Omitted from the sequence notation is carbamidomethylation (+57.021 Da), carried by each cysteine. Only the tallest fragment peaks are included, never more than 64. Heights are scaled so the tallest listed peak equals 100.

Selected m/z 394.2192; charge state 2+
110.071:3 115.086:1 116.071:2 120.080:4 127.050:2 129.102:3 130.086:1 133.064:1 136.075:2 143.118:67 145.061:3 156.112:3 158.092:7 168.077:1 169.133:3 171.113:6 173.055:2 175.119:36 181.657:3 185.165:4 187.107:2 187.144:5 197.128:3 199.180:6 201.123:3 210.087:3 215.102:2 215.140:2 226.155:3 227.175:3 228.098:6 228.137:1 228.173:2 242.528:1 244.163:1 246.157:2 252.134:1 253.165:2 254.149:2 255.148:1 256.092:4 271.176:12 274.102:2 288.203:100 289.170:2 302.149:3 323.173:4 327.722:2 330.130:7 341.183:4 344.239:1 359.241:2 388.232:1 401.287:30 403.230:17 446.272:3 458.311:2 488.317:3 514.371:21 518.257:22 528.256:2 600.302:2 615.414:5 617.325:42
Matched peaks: 175.12 (y1 +R), 288.20 (y2 +L), 403.23 (y3 +D), 518.26 (y4 +D), 617.33 (y5 +V), 171.11 (b2 +GI), 158.09 (y1-NH3), 271.18 (y2-NH3), 600.30 (y5-NH3), 143.12 (a2), 187.11 (VD-CO internal), 215.10 (VD internal), 330.13 (VDD internal)
Rank 1: GIVDDLR [60%] or GLVDDIR [35%]
The I/L forms fit the peaks equally well.
Measured neutral mass: 786.424 Da
Probable co-eluting peptide: DGTLILR [z=2] - 173.06 (b2), 274.10 (b3), 401.29 (y3), 514.37 (y4), 615.41 (y5)

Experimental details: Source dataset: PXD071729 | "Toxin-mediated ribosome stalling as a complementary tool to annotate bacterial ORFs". Sampled organism(s): Mycobacterium tuberculosis H37Rv. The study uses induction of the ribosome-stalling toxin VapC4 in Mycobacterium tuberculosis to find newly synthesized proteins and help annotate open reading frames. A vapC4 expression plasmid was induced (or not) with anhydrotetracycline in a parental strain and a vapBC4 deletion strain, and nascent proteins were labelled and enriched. The proteins had been digested by trypsin. Spectra were acquired on Orbitrap Eclipse.